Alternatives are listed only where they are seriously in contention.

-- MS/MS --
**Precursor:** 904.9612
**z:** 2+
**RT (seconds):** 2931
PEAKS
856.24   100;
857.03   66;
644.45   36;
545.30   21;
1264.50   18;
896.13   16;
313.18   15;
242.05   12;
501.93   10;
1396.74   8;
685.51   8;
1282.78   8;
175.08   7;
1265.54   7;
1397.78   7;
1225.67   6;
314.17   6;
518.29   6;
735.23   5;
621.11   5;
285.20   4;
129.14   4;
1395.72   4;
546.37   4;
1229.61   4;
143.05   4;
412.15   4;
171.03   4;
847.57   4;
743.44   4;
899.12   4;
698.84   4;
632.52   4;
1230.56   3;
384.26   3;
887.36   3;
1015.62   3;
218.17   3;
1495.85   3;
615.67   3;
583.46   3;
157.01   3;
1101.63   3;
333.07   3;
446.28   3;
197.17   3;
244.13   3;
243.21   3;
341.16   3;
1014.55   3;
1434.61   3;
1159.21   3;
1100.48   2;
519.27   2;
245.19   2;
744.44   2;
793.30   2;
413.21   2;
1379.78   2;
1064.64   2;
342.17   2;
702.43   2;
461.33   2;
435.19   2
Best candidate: GVSYDGLDRSVDVAISR
Confidence: 0.99
Close rivals: none
Molecular formula: C76H125N23O28
Precursor mass error: +0.8 ppm
Intensity explained: 26%
Measured neutral mass: 1807.908 Da
Residues whose order the peaks leave open: G1-D5, G6-D8, R9-D12, I15-S16
Assigned peaks:
- a2, 129.14
- y1, 175.08
- y4, 446.28
- y9^2, 501.93
- y5, 545.30
- y5 13C, 546.37
- y12^2, 644.45
- prec-18^2, 896.13
- y10-17, 1100.48
- b12, 1264.50
- b12 13C, 1265.54
- b14, 1434.61

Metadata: Digestion enzyme: trypsin. Instrument: Orbitrap Fusion; fragmentation: HCD. Fragments were measured at unit resolution, so match them within 0.5 m/z.